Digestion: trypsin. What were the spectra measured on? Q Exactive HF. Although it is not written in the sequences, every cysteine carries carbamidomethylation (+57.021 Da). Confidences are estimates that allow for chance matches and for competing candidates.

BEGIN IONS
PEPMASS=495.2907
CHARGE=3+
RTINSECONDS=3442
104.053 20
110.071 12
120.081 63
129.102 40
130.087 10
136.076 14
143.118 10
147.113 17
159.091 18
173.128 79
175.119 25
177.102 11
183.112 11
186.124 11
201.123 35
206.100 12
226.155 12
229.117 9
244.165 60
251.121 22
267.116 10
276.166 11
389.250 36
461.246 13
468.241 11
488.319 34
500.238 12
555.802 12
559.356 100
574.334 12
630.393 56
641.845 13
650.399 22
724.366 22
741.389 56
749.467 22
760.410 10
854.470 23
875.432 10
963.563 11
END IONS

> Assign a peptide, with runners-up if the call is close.
KVNVEGNIAAVLTR (99%)

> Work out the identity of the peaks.
175.119 -> y1, 186.124 -> y3-H2O 2+, 276.166 -> y2, 389.250 -> y3, 488.319 -> y4, 559.356 -> y5, 630.393 -> y6, 724.366 -> b7-NH3, 741.389 -> b7, 854.470 -> b8

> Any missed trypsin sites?
Yes, 1: after K1.